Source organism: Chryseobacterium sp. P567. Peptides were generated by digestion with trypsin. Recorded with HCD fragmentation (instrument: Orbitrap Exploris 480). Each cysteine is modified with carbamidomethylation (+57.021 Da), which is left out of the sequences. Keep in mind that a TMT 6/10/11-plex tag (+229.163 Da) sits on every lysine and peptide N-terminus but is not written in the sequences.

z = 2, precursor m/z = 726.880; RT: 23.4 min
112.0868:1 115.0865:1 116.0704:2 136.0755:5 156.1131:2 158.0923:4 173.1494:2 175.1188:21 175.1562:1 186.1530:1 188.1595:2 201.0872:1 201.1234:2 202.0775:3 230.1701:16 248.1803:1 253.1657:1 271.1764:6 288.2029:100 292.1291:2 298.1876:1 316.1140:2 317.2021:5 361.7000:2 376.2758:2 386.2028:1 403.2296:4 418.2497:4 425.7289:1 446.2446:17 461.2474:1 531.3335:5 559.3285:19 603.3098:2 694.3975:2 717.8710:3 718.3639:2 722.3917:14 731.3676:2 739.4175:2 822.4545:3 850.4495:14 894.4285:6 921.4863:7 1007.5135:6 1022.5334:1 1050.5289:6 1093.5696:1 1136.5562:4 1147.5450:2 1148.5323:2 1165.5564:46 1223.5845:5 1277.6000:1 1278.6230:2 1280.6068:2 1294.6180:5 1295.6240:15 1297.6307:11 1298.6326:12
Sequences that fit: {"SEIYQAEDIR": 0.99}
Modifications: only the fixed ones | Formula: C60[13C]4H102N15[15N]O22 | Explained intensity: 80% | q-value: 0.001 | Source protein: MoxR family ATPase (EU348_03875, A0A411DJ11) | Order not shown by the fragments: none
Annotated peaks:
R-NH3 immonium 112.0868
Y immonium 136.0755
y1-NH3 158.0923
y1 175.1188
int(AE) 201.0872
whole tag 230.1701
y2-NH3 271.1764
y2 288.2029
int(YQ) 292.1291
int(AED) 316.1140
b1 317.2021
y3-NH3 386.2028
y3 403.2296
a2 418.2497
b2 446.2446
a3 531.3335
b3 559.3285
y5 603.3098
a4 694.3975
parent-H2O^2+ 717.8710
parent-NH3^2+ 718.3639
b4 722.3917
y6 731.3676
a5 822.4545
b5 850.4495
y7 894.4285
b6 921.4863
y8 1007.5135
a7 1022.5334
b7 1050.5289
y9 1136.5562
b8-H2O 1147.5450
b8-NH3 1148.5323
b8 1165.5564